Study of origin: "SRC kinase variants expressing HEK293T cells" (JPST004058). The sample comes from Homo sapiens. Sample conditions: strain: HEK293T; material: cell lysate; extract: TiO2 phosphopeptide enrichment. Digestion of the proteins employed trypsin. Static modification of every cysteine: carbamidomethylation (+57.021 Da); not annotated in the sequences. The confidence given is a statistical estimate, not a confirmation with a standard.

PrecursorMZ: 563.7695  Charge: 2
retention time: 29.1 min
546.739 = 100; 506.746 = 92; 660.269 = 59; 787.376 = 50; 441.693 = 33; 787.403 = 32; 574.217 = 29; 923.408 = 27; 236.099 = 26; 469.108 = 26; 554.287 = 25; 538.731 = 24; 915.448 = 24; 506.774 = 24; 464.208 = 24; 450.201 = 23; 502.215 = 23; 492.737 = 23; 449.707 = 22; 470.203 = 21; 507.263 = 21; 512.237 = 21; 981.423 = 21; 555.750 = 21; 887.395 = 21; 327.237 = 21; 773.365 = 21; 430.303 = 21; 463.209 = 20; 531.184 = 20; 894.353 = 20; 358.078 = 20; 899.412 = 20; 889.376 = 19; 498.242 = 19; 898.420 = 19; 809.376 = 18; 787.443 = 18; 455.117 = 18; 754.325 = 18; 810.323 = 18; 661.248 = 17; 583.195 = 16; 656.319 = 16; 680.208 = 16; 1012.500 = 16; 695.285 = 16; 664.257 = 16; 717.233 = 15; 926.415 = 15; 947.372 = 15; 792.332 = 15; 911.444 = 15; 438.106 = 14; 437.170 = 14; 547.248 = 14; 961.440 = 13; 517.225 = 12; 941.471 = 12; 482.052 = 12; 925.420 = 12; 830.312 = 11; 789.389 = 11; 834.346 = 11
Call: NPQNY[Phospho]LLGK
Match probability: 99%
Also possible: none
PTMs: phosphorylation on Y5
Elemental formula: C47H76N13O17P
Calculated monoisotopic mass: 1125.5220 Da
Matched intensity: 26%
Backbone bonds with an ion: 6 of 8
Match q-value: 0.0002
Measured neutral mass: 1125.524 Da
What each peak is: y4 430.303; b4-17 437.170; y7-17^2 449.707; y8-17^2 498.242; y8^2 506.746; PQNY[Phospho] internal 583.195; y5-17 656.319; b5-17 680.208; y6 787.376; b6 810.323; y7-17 898.420; y7 915.448; b7 923.408; y8 1012.500